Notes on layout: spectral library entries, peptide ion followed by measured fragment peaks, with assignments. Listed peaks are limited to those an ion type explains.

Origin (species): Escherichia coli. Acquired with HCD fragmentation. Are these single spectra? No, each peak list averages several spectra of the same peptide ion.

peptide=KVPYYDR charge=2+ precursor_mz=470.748
70.066 = 491 (imm P), 72.081 = 336 (imm V),
84.081 = 651 (imm K-NH3), 101.108 = 83 (a1),
112.087 = 45 (imm R-NH3), 136.076 = 126 (imm Y),
158.092 = 51 (y1-NH3), 175.119 = 437 (y1),
197.128 = 22 (VP internal), 200.176 = 27 (a2),
210.160 = 73 (b2-H2O), 211.144 = 46 (b2-NH3),
228.171 = 116 (b2), 233.128 = 132 (PY-CO internal),
261.123 = 83 (PY internal), 273.120 = 23 (y2-NH3),
290.146 = 21 (y2), 357.166 = 254 (y5(2+)),
424.187 = 23 (PYY internal), 436.182 = 34 (y3-NH3),
453.209 = 158 (y3), 539.214 = 32 (PYYD internal),
616.272 = 178 (y4), 696.299 = 47 (y5-NH3),
713.325 = 999 (y5), 812.393 = 62 (y6)
Match probability: 99%

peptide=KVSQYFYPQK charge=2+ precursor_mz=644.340
101.072 = 101 (imm Q), 101.108 = 54 (a1),
120.081 = 245 (imm F), 129.103 = 999 (y1-H2O),
130.087 = 189 (y1-NH3), 136.076 = 538 (imm Y),
147.113 = 357 (y1), 258.146 = 72 (y2-NH3),
372.225 = 374 (y3), 379.162 = 60 (SQY internal),
458.718 = 78 (b7(2+)), 507.246 = 131 (b8(2+)),
526.231 = 38 (SQYF internal), 535.290 = 57 (y4),
753.394 = 53 (b6), 916.441 = 134 (b7),
1013.478 = 39 (b8), 1060.499 = 68 (y8),
1061.518 = 43 (y8 iso1)
Match probability: 99%

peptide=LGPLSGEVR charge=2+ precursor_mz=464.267
102.055 = 206 (imm E), 112.087 = 89 (imm R-NH3),
143.118 = 254 (a2), 158.093 = 155 (y1-NH3),
171.113 = 226 (b2), 175.119 = 739 (y1),
257.161 = 89 (y2-NH3), 268.165 = 209 (b3),
274.104 = 125 (SGE internal), 274.188 = 295 (y2),
379.214 = 158 (y7(2+)), 460.251 = 219 (y4),
547.284 = 999 (y5), 660.368 = 567 (y6),
757.419 = 119 (y7), 814.444 = 245 (y8),
815.442 = 257 (y8 iso1)
Match probability: 99%

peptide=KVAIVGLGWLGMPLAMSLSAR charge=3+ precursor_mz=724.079
159.092 = 299 (imm W), 175.119 = 270 (y1),
211.144 = 150 (b2-NH3), 282.181 = 130 (b3-NH3),
446.273 = 81 (y4), 473.266 = 52 (y9(2+)),
533.305 = 114 (y5), 664.343 = 227 (y6),
735.381 = 457 (y7), 738.488 = 113 (b8),
848.468 = 124 (y8), 924.568 = 140 (b9),
945.519 = 999 (y9), 1094.667 = 193 (b11),
1225.707 = 134 (b12)
Match probability: 99%

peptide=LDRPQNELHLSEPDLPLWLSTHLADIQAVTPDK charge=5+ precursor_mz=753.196
262.140 = 56 (y2), 341.182 = 45 (y3-H2O),
359.193 = 527 (y3), 370.701 = 63 (y7-H2O(2+)),
397.224 = 63 (PLW internal), 460.240 = 304 (y4),
552.283 = 228 (b9(2+)), 559.310 = 146 (y5),
600.309 = 71 (b10-NH3(2+)), 608.826 = 186 (b10(2+)),
630.345 = 334 (y6), 652.342 = 137 (b11(2+)),
654.346 = 120 (y12(2+)), 669.029 = 61 (y18(3+)),
707.858 = 235 (b12-H2O(2+)), 716.863 = 479 (b12(2+)),
739.388 = 64 (y14-H2O(2+)), 741.381 = 86 (y7-NH3),
748.393 = 125 (y14(2+)), 758.405 = 148 (y7),
804.934 = 142 (y15(2+)), 814.397 = 63 (b14-NH3(2+)),
822.904 = 999 (b14(2+)), 853.418 = 76 (b7),
870.940 = 52 (b15-NH3(2+)), 879.445 = 736 (b15(2+)),
889.462 = 65 (y16-NH3(2+)), 897.974 = 291 (y16(2+)),
927.971 = 65 (b16(2+)), 954.516 = 106 (y17(2+)),
964.498 = 258 (b25(3+)), 984.514 = 220 (b17(2+)),
1003.041 = 131 (y18(2+)), 1057.553 = 156 (y10),
1103.560 = 92 (b9), 1170.634 = 89 (y11),
1199.609 = 207 (b10-NH3), 1216.635 = 59 (b10),
1432.714 = 92 (b12)
Match probability: 99%